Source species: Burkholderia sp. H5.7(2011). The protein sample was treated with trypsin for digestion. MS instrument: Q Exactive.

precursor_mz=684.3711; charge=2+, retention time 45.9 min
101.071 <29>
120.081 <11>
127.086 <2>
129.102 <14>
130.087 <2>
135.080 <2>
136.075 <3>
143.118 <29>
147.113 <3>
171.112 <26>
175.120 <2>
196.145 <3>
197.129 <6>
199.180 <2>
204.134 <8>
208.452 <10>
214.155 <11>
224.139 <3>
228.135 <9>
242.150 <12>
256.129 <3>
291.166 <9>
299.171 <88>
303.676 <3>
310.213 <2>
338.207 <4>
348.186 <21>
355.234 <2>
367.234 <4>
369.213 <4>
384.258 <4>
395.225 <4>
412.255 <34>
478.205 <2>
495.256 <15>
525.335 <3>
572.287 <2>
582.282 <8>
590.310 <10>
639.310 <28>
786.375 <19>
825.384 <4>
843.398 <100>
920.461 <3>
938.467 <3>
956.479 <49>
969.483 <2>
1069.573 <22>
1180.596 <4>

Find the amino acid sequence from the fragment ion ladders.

For the precursor at m/z 684.3711 in charge state 2+, the neutral mass is 1366.728 Da.

y ladder (C-terminus first), start = water + proton (19.018):
y1 147.113: +128.095 = K
y2 204.134: +57.021 = G
y3 291.166: +87.032 = S
y4 348.186: +57.020 = G
y5 495.256: +147.070 = F
y6 582.282: +87.026 = S
y7 639.310: +57.028 = G
y8 786.375: +147.065 = F
y9 843.398: +57.023 = G
y10 956.479: +113.081 = L/I
y11 1069.573: +113.094 = L/I
Whole peptide (MH+) minus the last y ion: 298.16 = a stretch that the mass alone does not identify

b series read N-terminus first; origin at a proton (1.007):
b2 171.112: +170.105 = perhaps A + V, or G + L/I (order unknown)
b3 299.171: +128.059 = Q
b4 412.255: +113.084 = L/I
b5 525.335: +113.080 = L/I

The steps fix {170.105}QLLGFGSFGSGK, where a mass stands for residues that they leave open. L = Leu or Ile.

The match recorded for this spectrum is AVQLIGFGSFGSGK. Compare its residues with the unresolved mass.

170.105: AV, 170.106 by calculation
Peptide mass: 1366.725 Da (calculated).

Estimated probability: 99%
What each peak is: 843.398 y9; 299.171 b3; 956.479 y10; 412.255 b4; 143.118 a2; 101.071 imm. Q; 639.310 y7; 171.112 b2; 1069.573 y11; 348.186 y4; 786.375 y8; 495.256 y5; 129.102 y1-H2O; 242.150 int(QL); 120.081 imm. F; 214.155 int(QL-CO); 590.310 y12-H2O^2+; 291.166 y3; 228.135 int(VQ); 204.134 y2; 582.282 y6; 1180.596 y12-NH3; 384.258 a4; 825.384 y9-H2O; 395.225 b4-NH3; 147.113 y1; 938.467 y10-H2O; 525.335 b5; 355.234 int(QLI); 130.087 y1-NH3